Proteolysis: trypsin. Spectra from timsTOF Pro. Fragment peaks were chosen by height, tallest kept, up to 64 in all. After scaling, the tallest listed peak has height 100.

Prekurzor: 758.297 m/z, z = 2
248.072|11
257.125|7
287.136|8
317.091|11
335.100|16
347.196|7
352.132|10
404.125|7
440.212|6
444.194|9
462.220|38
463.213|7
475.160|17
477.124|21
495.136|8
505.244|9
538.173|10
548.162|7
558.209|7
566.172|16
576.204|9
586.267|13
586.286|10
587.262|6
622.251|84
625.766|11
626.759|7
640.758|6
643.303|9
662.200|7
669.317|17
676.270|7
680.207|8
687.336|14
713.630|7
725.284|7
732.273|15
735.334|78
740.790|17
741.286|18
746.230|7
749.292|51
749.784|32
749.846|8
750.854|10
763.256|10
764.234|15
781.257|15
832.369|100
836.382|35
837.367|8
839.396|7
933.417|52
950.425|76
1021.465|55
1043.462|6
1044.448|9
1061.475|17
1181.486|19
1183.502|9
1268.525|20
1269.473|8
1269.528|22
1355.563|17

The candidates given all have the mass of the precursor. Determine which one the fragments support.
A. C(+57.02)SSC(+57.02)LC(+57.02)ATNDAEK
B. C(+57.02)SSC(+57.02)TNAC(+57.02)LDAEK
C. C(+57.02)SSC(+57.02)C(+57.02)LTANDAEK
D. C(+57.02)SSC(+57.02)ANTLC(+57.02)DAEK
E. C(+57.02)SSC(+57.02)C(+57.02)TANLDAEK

C(+57.02)SSC(+57.02)ANTLC(+57.02)DAEK (D). Ion types: b and y; matched: 9 for A, 11 for B, 9 for C, 16 for D and 9 for E.

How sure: very high
Peak identities:
m/z 248.072: b2
m/z 287.136: internal ANT
m/z 317.091: b3-H2O
m/z 335.100: b3
m/z 347.196: y3
m/z 462.220: y4
m/z 477.124: b4-H2O
m/z 495.136: b4
m/z 538.173: a5
m/z 548.162: b5-H2O
m/z 566.172: b5
m/z 622.251: y5
m/z 625.766: y11-H2O++
m/z 662.200: b6-H2O
m/z 680.207: b6
m/z 735.334: y6
m/z 749.292: parent-H2O++
m/z 749.784: parent-NH3++
m/z 763.256: b7-H2O
m/z 764.234: b7-NH3
m/z 781.257: b7
m/z 836.382: y7
m/z 933.417: y8-NH3
m/z 950.425: y8
m/z 1021.465: y9
m/z 1181.486: y10
m/z 1268.525: y11
m/z 1269.528: y11 iso1
m/z 1355.563: y12